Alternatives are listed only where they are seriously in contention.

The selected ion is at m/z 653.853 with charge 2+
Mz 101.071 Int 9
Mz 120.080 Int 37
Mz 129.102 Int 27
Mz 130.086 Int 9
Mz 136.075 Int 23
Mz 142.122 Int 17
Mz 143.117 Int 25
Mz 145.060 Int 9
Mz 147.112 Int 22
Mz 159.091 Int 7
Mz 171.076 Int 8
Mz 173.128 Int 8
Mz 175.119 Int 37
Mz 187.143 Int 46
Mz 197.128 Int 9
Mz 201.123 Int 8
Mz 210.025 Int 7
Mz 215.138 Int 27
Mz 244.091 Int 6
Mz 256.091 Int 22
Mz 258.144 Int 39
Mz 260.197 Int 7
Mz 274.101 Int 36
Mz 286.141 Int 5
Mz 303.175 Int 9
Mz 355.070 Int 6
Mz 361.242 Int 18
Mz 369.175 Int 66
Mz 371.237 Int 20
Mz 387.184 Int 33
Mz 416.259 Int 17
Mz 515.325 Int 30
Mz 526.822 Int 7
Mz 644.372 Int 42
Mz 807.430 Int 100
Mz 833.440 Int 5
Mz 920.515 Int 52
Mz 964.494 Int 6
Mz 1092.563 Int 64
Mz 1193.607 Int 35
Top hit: ITD(+57.02)LYEVLQR - probable
Monoisotopic mass: 1305.6929 Da; Intensity explained: 73%; Bond coverage: 9 of 9; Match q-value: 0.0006; Source protein: Vacuolar proton translocating ATPase 100 kDa subunit (vatM, Q54E04); Residues: 279-288; Precursor neutral mass: 1305.691 Da; Stretches of unproven order: none
Assignments: 101.071 (Q immonium), 136.075 (Y immonium), 175.119 (y(1)), 187.143 (a(2)), 197.128 (b(2)-H2O), 215.138 (b(2)), 256.091 (internal TD(+57.02)-H2O), 258.144 (internal D(+57.02)L-CO), 274.101 (internal TD(+57.02)), 286.141 (internal D(+57.02)L), 303.175 (y(2)), 369.175 (b(3)-H2O), 387.184 (b(3)), 416.259 (y(3)), 515.325 (y(4)), 644.372 (y(5)), 807.430 (y(6)), 920.515 (y(7)), 1092.563 (y(8)), 1193.607 (y(9))

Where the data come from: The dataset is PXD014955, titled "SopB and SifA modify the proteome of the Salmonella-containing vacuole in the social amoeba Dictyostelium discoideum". Organisms in this study: Dictyostelium discoideum and Salmonella enterica subsp. enterica serovar Typhimurium str. 14028S. Experimental condition: fraction: gel slice 2. The proteins underwent trypsin digestion. Acquisition: HCD on Q Exactive.